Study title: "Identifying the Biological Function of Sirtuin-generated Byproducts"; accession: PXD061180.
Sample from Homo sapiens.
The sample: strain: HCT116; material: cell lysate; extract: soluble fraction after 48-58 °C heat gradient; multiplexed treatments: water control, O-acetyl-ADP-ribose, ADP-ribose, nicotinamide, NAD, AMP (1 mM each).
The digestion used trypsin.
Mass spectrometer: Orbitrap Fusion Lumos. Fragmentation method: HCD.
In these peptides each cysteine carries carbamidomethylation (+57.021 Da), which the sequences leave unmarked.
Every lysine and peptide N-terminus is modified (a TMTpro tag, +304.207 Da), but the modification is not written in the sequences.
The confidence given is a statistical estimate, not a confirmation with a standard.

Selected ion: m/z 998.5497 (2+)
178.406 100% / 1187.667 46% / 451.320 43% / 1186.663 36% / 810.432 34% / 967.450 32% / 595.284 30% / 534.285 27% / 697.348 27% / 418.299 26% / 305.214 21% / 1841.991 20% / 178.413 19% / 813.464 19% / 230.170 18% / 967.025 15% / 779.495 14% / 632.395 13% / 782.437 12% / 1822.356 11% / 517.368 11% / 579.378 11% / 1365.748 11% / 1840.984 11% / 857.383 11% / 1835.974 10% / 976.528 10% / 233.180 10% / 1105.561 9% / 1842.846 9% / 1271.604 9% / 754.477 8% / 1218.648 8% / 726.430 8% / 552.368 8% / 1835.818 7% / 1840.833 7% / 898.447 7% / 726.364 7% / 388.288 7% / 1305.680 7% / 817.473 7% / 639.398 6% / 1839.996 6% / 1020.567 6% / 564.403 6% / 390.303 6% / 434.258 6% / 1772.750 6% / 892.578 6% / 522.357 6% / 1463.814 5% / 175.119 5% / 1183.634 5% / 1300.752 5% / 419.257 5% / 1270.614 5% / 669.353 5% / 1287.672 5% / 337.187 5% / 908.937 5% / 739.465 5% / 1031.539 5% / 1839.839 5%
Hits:
#1 NDYLPLYSSSTK (0.99)
Elemental formula: C78[13C]14H144N16[15N]4O28
Bonds covered: 10 of 11
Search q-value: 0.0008
From protein: Zinc finger protein 148 (ZNF148, Q9UQR1)
Location: 343-354
Protein's organism: Homo sapiens
Measured neutral mass: 1995.085 Da
Residues whose order the peaks leave open: P5-L6
Matched peaks: y1 = 451.320, y2 = 552.368, y3 = 639.398, y4 = 726.430, y5 = 813.464, y6 = 976.528, y8 = 1186.663, b1 = 419.257, b2 = 534.285, b3 = 697.348, b4 = 810.432, b6 = 1020.567, b7 = 1183.634, a3 = 669.353, a4 = 782.437, intact tag = 305.214, y8 isotope = 1187.667